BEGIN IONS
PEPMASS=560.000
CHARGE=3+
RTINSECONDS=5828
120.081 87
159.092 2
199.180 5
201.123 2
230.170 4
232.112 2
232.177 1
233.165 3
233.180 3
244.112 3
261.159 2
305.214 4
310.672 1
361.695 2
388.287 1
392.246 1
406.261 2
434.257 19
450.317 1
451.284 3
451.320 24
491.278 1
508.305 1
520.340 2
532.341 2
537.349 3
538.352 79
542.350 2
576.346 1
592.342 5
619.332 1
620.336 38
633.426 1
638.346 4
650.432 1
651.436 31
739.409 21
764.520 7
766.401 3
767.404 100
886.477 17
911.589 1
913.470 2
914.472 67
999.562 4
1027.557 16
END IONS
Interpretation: (+304.21)-EWFFLLSK(+304.21)
Confidence: tentative, 55%
Other possibilities: (+304.21)-EWFFLISK(+304.21), tentative, 40%
I/L variants: identical fragment masses.
Precursor neutral mass: 1676.978 Da
Fragment annotation, taking the likeliest candidate:
120.081	imm. F
159.092	imm. W
201.123	int LS
233.165	int FL-CO
261.159	int FL
305.214	whole tag
406.261	a1
434.257	b1
451.320	y1
520.340	y2-H2O
538.352	y2
592.342	a2
620.336	b2
633.426	y3-H2O
651.436	y3
739.409	a3
764.520	y4
767.404	b3
886.477	a4
911.589	y5
914.472	b4
999.562	a5
1027.557	b5

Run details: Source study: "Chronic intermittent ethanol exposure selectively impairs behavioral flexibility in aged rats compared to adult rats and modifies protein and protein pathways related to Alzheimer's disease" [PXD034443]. Species: Rattus norvegicus. Sample details: material: hippocampus; time: aged (70 weeks old at start); tmt mix: ethanol gavage and water gavage rats; fraction: 22. Digestion of the proteins employed trypsin. Spectrometer: Q Exactive HF.